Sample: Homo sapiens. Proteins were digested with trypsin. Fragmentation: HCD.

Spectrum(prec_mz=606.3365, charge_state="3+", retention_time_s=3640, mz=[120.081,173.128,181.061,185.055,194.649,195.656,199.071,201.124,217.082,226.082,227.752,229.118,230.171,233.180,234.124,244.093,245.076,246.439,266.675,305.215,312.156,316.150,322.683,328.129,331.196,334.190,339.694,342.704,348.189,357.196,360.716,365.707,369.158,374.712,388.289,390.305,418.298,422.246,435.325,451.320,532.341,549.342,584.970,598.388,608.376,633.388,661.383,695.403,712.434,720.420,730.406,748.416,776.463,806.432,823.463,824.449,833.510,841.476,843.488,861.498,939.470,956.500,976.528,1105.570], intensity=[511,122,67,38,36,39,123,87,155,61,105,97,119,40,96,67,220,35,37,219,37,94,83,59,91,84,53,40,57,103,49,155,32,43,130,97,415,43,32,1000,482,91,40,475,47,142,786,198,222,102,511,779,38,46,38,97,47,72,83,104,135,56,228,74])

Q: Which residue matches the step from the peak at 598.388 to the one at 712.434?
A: Measured gap 114.046 versus residue mass 114.043: a match to asparagine (N).

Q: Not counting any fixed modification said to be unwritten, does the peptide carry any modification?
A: Yes (a TMTpro tag on the N-terminus and a TMTpro tag on K10).

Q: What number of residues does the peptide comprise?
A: Peptide length = 10 residues.

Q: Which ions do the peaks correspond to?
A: 451.320 -> y1 +K[TMTpro]; 598.388 -> y2 +F; 712.434 -> y3 +N; 841.476 -> y4 +E; 956.500 -> y5 +D; 418.298 -> b1 +[TMTpro]-L; 532.341 -> b2 +N; 661.383 -> b3 +E; 748.416 -> b4 +S; 861.498 -> b5 +L; 976.528 -> b6 +D; 1105.570 -> b7 +E; 695.403 -> y3-NH3; 823.463 -> y4-H2O; 824.449 -> y4-NH3; 939.470 -> y5-NH3; 730.406 -> b4-H2O; 843.488 -> b5-H2O; 390.305 -> a1; 633.388 -> a3; 720.420 -> a4; 833.510 -> a5; 173.128 -> internal-SL-CO; 199.071 -> internal-ES-H2O; 201.124 -> internal-SL; 217.082 -> internal-ES; 226.082 -> internal-NE-H2O; 229.118 -> internal-LD; 244.093 -> internal-NE; 245.076 -> internal-DE; 316.150 -> internal-SLD; 120.081 -> immonium F; 305.215 -> tag ion

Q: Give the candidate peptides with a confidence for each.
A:
  [TMTpro]-LNESLDENFK[TMTpro] (confidence 99%)